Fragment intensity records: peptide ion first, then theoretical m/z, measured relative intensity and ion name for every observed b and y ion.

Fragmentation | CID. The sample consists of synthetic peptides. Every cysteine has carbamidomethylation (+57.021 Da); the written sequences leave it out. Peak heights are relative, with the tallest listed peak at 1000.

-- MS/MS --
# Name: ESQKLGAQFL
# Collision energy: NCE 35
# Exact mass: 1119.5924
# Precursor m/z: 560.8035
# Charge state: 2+
ProductMz	I(rel)	Ion
217.082	34	b2
279.170	1000	y2
345.140	34	b3
357.693	136	b7^2
407.229	254	y3
421.722	34	b8^2
452.766	203	y8^2
473.235	220	b4
478.266	407	y4
495.256	932	b9^2
496.282	424	y9^2
535.287	813	y5
586.320	169	b5
643.341	102	b6
648.372	508	y6
714.378	102	b7
776.466	356	y7
842.437	339	b8
904.525	68	y8
989.505	203	b9
991.557	17	y9

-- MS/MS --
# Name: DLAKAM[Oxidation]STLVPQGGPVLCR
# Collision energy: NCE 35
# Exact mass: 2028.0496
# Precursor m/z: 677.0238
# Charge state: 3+
ProductMz	I(rel)	Ion
448.234	20	y3
474.247	50	b9^2
492.258	1000	y9^2
523.781	70	b10^2
541.792	50	y10^2
572.308	10	b11^2
598.334	10	y11^2
636.337	20	b12^2
644.355	30	y5
646.323	20	b6
648.858	20	y12^2
664.848	110	b13^2
693.358	10	b14^2
701.376	30	y6
758.398	50	y7
801.411	10	y15^2
834.403	10	b8
847.961	20	b17^2
886.456	10	y8
900.977	10	y17^2
927.976	10	b18^2
947.487	70	b9
983.509	220	y9
1046.555	310	b10

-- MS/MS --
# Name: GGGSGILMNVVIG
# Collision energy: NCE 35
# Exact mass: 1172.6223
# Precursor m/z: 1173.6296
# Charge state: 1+
ProductMz	I(rel)	Ion
542.293	20	b7
632.344	30	y6
673.334	50	b8
787.377	30	b9
858.512	20	y8
886.445	330	b10
985.514	480	b11
1059.587	20	y11
1098.598	1000	b12

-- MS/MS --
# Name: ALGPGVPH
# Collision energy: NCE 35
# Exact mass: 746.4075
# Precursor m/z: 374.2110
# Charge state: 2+
ProductMz	I(rel)	Ion
156.077	10	y1
185.128	370	b2
242.150	140	b3
253.130	220	y2
253.640	30	y5^2
282.150	480	y6^2
339.203	40	b4
352.198	20	y3
409.219	20	y4
495.293	90	b6
506.272	180	y5
563.294	1000	y6